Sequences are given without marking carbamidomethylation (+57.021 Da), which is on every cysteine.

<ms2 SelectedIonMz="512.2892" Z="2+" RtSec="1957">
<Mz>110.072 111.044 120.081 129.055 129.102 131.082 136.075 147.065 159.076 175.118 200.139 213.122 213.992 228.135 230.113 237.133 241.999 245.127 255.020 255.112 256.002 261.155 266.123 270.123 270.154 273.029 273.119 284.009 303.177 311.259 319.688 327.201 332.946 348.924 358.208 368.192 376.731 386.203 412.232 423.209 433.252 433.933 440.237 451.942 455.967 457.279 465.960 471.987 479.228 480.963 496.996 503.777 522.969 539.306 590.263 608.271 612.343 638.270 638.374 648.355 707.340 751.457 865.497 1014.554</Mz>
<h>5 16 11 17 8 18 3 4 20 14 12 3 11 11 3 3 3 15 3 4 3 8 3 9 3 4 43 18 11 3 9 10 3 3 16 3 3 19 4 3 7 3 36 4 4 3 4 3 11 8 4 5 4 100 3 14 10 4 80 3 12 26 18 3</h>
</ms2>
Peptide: SANLVVHQR
Probability: 99%
Modified residues: none
Share of listed intensity explained: 68%
Source protein: Zinc finger protein 35 (ZNF35, P13682)
Taxon: Homo sapiens
Observed mass: 1022.564 Da
Labelled peaks: 539.306 -> y4, 638.374 -> y5, 273.119 -> b3, 440.237 -> y3, 751.457 -> y6, 159.076 -> b2, 386.203 -> b4, 131.082 -> a2, 865.497 -> y7, 358.208 -> a4, 245.127 -> a3, 175.118 -> y1, 200.139 -> internal-NL-CO, 228.135 -> internal-NL, 303.177 -> y2, 327.201 -> internal-NLV, 319.688 -> y5 2+, 433.252 -> y7 2+, 110.072 -> imm(H), 503.777 -> prec-NH3 2+, 255.112 -> b3-H2O, 266.123 -> internal-HQ, 423.209 -> y3-NH3, 368.192 -> b4-H2O, 270.154 -> y4 2+, 237.133 -> internal-VH

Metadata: The sample was taken from Homo sapiens. Tandem mass spectra were obtained by HCD.